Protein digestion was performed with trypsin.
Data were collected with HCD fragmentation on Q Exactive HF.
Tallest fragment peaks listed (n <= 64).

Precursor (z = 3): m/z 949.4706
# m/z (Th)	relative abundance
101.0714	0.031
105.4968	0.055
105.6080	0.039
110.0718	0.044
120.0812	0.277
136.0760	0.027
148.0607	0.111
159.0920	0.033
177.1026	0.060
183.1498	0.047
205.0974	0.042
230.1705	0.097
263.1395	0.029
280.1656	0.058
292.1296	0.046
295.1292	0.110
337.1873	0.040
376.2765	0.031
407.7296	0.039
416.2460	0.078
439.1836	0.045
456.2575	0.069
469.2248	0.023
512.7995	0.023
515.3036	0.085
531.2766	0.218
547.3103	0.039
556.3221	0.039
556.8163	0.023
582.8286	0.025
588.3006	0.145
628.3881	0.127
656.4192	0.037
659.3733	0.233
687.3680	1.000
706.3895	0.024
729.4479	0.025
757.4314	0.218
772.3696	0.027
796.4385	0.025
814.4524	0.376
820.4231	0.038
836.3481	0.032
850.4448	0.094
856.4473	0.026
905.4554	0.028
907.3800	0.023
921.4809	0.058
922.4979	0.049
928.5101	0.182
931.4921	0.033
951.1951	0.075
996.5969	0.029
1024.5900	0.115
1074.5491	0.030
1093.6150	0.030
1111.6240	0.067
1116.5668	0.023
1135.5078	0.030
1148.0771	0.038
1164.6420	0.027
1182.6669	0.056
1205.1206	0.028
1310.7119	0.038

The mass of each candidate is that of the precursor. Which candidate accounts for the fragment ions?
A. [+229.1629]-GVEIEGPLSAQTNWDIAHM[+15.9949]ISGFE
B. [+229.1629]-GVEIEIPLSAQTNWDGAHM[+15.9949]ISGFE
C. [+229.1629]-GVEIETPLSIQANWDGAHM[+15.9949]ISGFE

[+229.1629]-GVEIEGPLSAQTNWDIAHM[+15.9949]ISGFE, labeled A. Ion matches (b and y): 14 for A, 10 for B and 10 for C.

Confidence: 99%
Identified fragments: 814.4524 b6; 120.0812 imm. F; 757.4314 b5; 628.3881 b4; 1024.5900 b8; 148.0607 y1; 295.1292 y2; 230.1705 cleaved tag; 515.3036 b3; 1111.6240 b9; 1182.6669 b10; 292.1296 internal-SGF; 439.1836 y4; 110.0718 imm. H; 1310.7119 b11; 1148.0771 b19(2+); 159.0920 imm. W; 101.0714 imm. Q; 1074.5491 b18(2+); 1093.6150 b9-H2O; 1135.5078 y10; 996.5969 a8; 1164.6420 b10-H2O; 796.4385 b6-H2O; 469.2248 internal-IAHM[+15.9949]